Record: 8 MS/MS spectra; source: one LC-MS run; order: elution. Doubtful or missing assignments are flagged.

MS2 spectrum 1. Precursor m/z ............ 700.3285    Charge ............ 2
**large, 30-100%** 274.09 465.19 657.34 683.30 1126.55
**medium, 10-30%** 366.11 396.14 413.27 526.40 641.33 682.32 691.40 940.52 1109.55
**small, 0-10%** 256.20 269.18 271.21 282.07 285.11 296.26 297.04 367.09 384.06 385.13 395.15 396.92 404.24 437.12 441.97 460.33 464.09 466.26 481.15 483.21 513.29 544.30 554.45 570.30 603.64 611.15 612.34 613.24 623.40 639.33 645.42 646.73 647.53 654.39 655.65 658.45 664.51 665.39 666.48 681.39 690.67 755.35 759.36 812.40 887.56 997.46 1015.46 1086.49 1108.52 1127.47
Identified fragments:
mz,ion
256.20,y3-H2O
274.09,y3
296.26,b3-H2O
460.33,y5
513.29,b5
570.30,y6-H2O
623.40,b6-H2O
641.33,b6
645.42,y7
691.40,precursor-H2O++
755.35,b7
759.36,y8
812.40,b8
887.56,y9
940.52,b9
1015.46,y10
1086.49,y11
1108.52,b11-H2O
1109.55,b11-NH3
1126.55,b11
1127.47,b11 isotope
Top candidate: EIAAQQNGQGEPSA - near certain
Backbone bonds with an ion: 8 of 13; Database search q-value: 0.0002; Source protein: Thioredoxin (BAE27_10445, A0A1E7YL84); Residues: 114-127; Order not fixed by the main ion series: E1-A3, G10-E11, P12-A14

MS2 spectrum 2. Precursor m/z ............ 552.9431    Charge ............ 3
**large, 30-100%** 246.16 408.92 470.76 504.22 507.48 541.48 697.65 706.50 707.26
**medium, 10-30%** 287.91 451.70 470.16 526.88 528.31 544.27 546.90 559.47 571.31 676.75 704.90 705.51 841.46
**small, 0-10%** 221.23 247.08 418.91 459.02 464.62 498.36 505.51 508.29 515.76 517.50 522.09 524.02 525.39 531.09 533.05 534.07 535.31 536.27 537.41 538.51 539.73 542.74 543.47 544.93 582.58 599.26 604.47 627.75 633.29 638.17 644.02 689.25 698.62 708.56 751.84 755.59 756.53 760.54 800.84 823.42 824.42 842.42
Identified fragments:
mz,ion
246.16,y2
287.91,y5++
408.92,y7++
504.22,y14+++
515.76,y9++
546.90,precursor-H2O+++
559.47,y10++
676.75,y12++
704.90,y13++
706.50,b13++
841.46,b8
842.42,b8 isotope
Top candidate: FTGPHSVDIEGRDAR - near certain
Backbone bonds with an ion: 8 of 14; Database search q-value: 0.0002; Source protein: Pyruvate dehydrogenase (BAE27_12445, A0A1E7YKI3); Residues: 652-666; Order not fixed by the main ion series: P4-H5, V7-D8, I9-E10, G11-D13, A14-R15

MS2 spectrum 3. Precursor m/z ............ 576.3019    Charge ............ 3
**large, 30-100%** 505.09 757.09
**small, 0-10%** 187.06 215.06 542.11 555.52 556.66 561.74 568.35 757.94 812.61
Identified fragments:
mz,ion
215.06,b2
505.09,y12+++
542.11,y8-H2O++
757.09,y12++
Top candidate: LTPAQDQELQNWRK - toss-up

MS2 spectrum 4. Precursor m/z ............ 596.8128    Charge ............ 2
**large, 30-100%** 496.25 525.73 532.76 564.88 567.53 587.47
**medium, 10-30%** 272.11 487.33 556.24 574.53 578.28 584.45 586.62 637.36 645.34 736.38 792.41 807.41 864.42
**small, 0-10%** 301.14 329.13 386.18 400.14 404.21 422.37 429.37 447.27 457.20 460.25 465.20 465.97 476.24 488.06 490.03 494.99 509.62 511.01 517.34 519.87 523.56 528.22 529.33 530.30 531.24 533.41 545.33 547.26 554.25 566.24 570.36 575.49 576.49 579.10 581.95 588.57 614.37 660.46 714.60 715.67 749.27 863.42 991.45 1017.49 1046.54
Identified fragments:
mz,ion
301.14,a3
329.13,b3
386.18,b4
422.37,y3
457.20,b5
525.73,y9++
556.24,b6
587.47,precursor-H2O++
637.36,y5
736.38,y6
807.41,y7
864.42,y8
1046.54,b10
Top candidate: AAWGAVNTFQK - near certain
Backbone bonds with an ion: 7 of 10; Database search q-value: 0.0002; Order not fixed by the main ion series: N7-T8, F9-Q10

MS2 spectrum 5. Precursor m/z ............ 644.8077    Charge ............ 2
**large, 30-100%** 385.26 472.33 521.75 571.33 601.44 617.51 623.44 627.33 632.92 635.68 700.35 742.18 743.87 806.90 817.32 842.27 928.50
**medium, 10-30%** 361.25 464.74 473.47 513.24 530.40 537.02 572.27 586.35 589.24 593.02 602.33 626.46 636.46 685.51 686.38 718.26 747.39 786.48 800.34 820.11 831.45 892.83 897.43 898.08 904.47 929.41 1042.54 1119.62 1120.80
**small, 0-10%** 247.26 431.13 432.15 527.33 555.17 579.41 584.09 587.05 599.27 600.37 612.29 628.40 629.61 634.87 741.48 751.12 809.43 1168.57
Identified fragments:
mz,ion
361.25,b3
385.26,y3
464.74,y8++
472.33,y4
473.47,y4 isotope
521.75,y9++
571.33,y5
572.27,y5 isotope
579.41,y10++
589.24,b5
635.68,precursor-H2O++
700.35,y6
718.26,b6
800.34,b7-NH3
817.32,b7
831.45,y7
904.47,b8
928.50,y8
929.41,y8 isotope
1042.54,y9
Top candidate: MDNPMEVSPIR - near certain
Backbone bonds with an ion: 8 of 10; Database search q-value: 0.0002; Source protein: Peroxiredoxin (BAE27_01035, A0A1E7YS13); Residues: 1-11; Order not fixed by the main ion series: P9-R11

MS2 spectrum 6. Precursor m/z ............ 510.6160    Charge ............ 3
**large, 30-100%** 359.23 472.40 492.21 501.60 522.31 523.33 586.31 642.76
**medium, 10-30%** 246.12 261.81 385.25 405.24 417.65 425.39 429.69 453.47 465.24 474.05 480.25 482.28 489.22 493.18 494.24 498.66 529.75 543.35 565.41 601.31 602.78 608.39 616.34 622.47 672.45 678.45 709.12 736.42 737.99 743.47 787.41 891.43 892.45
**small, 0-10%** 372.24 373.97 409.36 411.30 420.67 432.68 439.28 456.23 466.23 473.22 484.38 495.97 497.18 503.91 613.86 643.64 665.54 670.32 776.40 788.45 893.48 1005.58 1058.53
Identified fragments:
mz,ion
246.12,y2
359.23,y3
372.24,y7++
429.69,b10++
465.24,y9++
472.40,y4
473.22,y4 isotope
529.75,b12++
543.35,y5
586.31,b13++
601.31,b7
642.76,b14++
670.32,b8-H2O or y14-H2O++
672.45,y6
678.45,b15++
743.47,y7
787.41,b9
1058.53,b12
Top candidate: TAGSNAVSVAEALIAR - very likely
Backbone bonds with an ion: 8 of 15; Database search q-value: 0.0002; Source protein: Acriflavin resistance protein (BAE27_11760, A0A1E7YKP8); Residues: 317-332; Order not fixed by the main ion series: T1-V7, S8-V9

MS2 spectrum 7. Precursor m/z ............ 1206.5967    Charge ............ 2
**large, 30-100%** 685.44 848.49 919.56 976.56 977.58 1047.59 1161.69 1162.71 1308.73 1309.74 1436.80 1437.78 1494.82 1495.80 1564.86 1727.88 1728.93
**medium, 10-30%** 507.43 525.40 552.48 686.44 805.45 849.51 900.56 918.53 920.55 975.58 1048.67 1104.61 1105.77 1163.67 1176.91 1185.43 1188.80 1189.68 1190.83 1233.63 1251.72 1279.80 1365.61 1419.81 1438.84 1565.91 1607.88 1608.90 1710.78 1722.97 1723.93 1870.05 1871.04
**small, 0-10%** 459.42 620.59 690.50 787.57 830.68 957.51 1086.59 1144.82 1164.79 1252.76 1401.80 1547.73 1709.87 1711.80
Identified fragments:
mz,ion
459.42,y5
525.40,b6-H2O
685.44,y7
686.44,y7 isotope
690.50,b7
787.57,b8-H2O
805.45,b8
848.49,y8
849.51,y8 isotope
900.56,b9-H2O
918.53,b9
919.56,y9
920.55,y9 isotope
957.51,b10-H2O
975.58,b10
976.56,y10
977.58,y10 isotope
1047.59,y11
1048.67,y11 isotope
1086.59,b11-H2O
1104.61,b11
1105.77,b11 isotope
1161.69,y12
1162.71,y12 isotope
1233.63,b12-H2O
1251.72,b12
1252.76,b12 isotope
1308.73,y13
1309.74,y13 isotope
1365.61,b13
1419.81,y14-H2O or b14-NH3
1436.80,b14
1437.78,y14
1438.84,y14 isotope
1494.82,y15
1495.80,y15 isotope
1547.73,b16-NH3
1564.86,b16
1565.91,b16 isotope
1607.88,y16
1608.90,y16 isotope
1709.87,b17-H2O
1710.78,b17-NH3
1711.80,b17-NH3 isotope
1722.97,y17
1723.93,y17 isotope
1727.88,b17
1728.93,b17 isotope
1870.05,y18
1871.04,y18 isotope
Top candidate: AAATDIFDLGEFNAGAYPEAVAAK - near certain
Backbone bonds with an ion: 13 of 23; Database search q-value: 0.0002; Source protein: Alpha-1,4 glucan phosphorylase (BAE27_07585, A0A1E7YMW2); Residues: 248-271; Order not fixed by the main ion series: A1-I6, P18-E19, A20-K24

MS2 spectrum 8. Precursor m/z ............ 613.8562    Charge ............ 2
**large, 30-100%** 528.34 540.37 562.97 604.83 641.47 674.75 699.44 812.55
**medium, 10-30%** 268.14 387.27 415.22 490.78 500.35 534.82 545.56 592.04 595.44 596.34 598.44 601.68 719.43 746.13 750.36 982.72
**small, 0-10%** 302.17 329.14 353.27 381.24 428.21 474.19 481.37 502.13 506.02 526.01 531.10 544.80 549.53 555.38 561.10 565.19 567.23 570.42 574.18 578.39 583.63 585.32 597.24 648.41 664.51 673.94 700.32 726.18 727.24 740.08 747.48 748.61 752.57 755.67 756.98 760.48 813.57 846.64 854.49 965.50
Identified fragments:
mz,ion
302.17,b3
387.27,a4
415.22,b4
500.35,a5
528.34,b5
540.37,y9++
585.32,y4-NH3
604.83,precursor-H2O++
699.44,y5
700.32,y5 isotope
812.55,y6
813.57,y6 isotope
965.50,y8-NH3
982.72,y8
Top candidate: FPGLLPLWQR - very likely
Backbone bonds with an ion: 5 of 9; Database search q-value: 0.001; Source protein: VWA domain-containing protein (BAE27_01535, A0A1E7YVA6); Residues: 309-318; Order not fixed by the main ion series: P6-R10

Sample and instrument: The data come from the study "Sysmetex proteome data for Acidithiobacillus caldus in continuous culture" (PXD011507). The specimen is from Acidithiobacillus caldus. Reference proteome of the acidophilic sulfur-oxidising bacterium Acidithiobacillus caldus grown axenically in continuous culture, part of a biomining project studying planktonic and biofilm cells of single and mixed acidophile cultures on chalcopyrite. Experimental condition: strain: DSM 8584; genome: GCF_000175575.2; setting: axenic continuous culture, 38 °C; medium: Mackintosh basal salt medium with 5 mM potassium tetrathionate, pH 2.0. Digested with trypsin. Which instrument and fragmentation? LTQ Orbitrap Elite and CID. The fragment scans are low resolution (about ±0.5 m/z).